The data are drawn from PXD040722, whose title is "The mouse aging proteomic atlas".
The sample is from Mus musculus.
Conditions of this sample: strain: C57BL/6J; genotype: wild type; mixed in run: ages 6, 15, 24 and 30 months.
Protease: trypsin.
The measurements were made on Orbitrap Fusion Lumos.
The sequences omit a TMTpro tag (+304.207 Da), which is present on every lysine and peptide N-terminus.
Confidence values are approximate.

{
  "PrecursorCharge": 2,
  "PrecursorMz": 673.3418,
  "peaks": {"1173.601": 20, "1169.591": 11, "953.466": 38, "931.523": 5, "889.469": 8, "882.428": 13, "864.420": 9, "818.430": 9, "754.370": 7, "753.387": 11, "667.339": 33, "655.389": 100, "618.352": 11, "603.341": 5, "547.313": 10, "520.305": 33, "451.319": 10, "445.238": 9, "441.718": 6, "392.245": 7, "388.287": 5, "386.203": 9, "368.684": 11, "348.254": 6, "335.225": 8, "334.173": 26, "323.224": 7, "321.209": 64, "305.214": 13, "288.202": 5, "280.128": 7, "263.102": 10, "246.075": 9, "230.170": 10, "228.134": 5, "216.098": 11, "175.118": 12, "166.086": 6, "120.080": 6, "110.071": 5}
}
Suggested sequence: SGAM[+15.9949]SQALNF (confidence 99%)
Modified residues: oxidation on M4 | Theoretical neutral mass: 1344.6668 Da | Precursor mass error: +1.6 ppm | Intensity explained: 35% | Bonds covered: 8 of 9 | Protein match: Villin-1 (Vil1, Q62468) | Termini: one end was not made by the enzyme | Stretches of unproven order: G2-A3
Explained peaks: 120.08 F immonium, 166.09 y1, 263.10 y2-NH3, 280.13 y2, 305.21 tag ion, 392.25 b1, 520.31 b3, 603.34 b4-CH4SO, 667.34 b4, 754.37 b5, 818.43 b6-CH4SO, 864.42 b6-H2O, 882.43 b6, 889.47 b7-CH4SO, 953.47 b7